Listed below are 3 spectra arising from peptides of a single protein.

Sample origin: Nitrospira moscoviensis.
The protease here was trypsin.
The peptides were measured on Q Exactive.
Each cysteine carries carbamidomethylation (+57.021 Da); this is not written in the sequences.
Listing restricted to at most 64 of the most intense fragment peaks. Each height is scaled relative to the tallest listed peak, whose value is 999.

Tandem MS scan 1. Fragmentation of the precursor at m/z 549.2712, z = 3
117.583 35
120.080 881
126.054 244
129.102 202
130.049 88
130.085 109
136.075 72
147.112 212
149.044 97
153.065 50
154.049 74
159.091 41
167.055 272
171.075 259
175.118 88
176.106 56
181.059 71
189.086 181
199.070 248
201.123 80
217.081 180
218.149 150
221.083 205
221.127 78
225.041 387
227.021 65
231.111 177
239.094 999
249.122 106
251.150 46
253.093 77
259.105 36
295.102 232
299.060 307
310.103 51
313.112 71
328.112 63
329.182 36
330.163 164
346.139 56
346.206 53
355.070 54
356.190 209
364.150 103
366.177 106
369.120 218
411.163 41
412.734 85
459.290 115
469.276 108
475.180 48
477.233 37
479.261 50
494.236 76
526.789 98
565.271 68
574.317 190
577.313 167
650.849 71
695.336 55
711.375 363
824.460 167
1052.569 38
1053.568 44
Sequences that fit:
1) ESEFTDLLHDIQAK (prob. 99%)
Annotated peaks: 120.080 (imm(F)), 129.102 (y1-H2O+), 130.085 (y1-NH3+), 147.112 (y1+), 189.086 (a2+), 199.070 (b2-H2O+), 201.123 (y2-NH3+), 217.081 (b2+), 218.149 (y2+), 221.127 (int FT-CO), 231.111 (int FT-H2O), 249.122 (int FT), 251.150 (int LH), 253.093 (int HD), 328.112 (b3-H2O+), 329.182 (y3-NH3+), 330.163 (int TDL), 346.139 (int SEF-H2O), 346.206 (y3+), 356.190 (y6++), 364.150 (int SEF), 366.177 (int LHD), 412.734 (y7++), 459.290 (y4+), 469.276 (y8++), 475.180 (b4-H2O+), 477.233 (int FTDL), 479.261 (int DLLH), 494.236 (int HDIQ), 526.789 (y9++), 574.317 (y5+), 577.313 (y10++), 650.849 (y11++), 711.375 (y6+), 824.460 (y7+), 1052.569 (y9+), 1053.568 (y9+ M+1)

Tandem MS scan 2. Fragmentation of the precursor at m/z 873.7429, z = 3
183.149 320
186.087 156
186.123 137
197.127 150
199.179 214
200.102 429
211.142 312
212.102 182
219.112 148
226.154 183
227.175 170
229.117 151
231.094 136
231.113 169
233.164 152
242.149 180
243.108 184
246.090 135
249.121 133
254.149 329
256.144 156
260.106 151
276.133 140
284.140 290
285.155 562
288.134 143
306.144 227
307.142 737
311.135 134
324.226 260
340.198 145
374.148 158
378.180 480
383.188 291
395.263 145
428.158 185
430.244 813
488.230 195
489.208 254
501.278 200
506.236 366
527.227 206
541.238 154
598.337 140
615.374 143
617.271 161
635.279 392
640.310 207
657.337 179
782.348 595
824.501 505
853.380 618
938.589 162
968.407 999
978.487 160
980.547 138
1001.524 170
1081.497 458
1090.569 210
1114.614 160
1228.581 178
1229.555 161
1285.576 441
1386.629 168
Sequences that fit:
1) VANMGALTEAQFTGFLDAFEQACK (prob. 99%)
Annotated peaks: 186.087 (int AN), 200.102 (int AQ), 219.112 (int AF), 229.117 (int LD), 231.113 (int FT-H2O), 242.149 (int GAL), 246.090 (int NM), 249.121 (int FT), 260.106 (int MGA), 276.133 (int QF), 285.155 (b3+), 288.134 (int FTG-H2O), 306.144 (int FTG), 307.142 (y2+), 374.148 (int ANMG), 378.180 (y3+), 488.230 (y4-H2O+), 489.208 (y4-NH3+), 506.236 (y4+), 527.227 (b6-NH3+), 617.271 (y5-H2O+), 635.279 (y5+), 640.310 (b7-NH3+), 657.337 (b7+), 782.348 (y6+), 853.380 (y7+), 968.407 (y8+), 1081.497 (y9+), 1285.576 (y11+), 1386.629 (y12+)

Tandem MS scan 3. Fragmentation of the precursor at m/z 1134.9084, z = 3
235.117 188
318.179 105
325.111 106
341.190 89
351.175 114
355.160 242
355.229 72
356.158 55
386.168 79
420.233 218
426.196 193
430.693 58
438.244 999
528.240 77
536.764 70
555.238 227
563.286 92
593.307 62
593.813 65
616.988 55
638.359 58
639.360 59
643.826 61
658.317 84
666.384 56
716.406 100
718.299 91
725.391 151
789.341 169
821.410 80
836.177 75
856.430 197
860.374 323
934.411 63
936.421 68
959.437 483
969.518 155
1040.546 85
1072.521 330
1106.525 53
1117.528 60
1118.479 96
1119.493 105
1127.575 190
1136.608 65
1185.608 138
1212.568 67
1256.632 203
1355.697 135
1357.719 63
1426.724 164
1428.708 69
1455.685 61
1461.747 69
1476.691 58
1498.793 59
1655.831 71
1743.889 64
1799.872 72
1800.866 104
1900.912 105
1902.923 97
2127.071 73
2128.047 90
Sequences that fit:
1) AFVPGAEAEYAAVLITGSGTAAVESALMSSIPHGK (prob. 99%)
Annotated peaks: 318.179 (b3+), 341.190 (y3+), 355.160 (int PGAE), 355.229 (int AAVL), 420.233 (y4-H2O+), 426.196 (int PGAEA), 438.244 (y4+), 555.238 (int PGAEAE), 638.359 (y6+), 725.391 (y7+), 856.430 (y8+), 969.518 (y9+), 1040.546 (y10+), 1106.525 (b11+), 1127.575 (y11+), 1256.632 (y12+), 1355.697 (y13+), 1426.724 (y14+), 1655.831 (y17+), 1799.872 (y19+), 1800.866 (y19+ M+1), 1900.912 (y20+), 2127.071 (y22+)

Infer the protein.
2-aminoethylphosphonate--pyruvate transaminase (phnW, A0A0K2G858).

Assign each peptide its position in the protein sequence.
ESEFTDLLHDIQAK (28-41), AFVPGAEAEYAAVLITGSGTAAVESALMSSIPHGK (45-79), VANMGALTEAQFTGFLDAFEQACK (335-358).

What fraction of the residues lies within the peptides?
73 of the 360 residues, or 20%.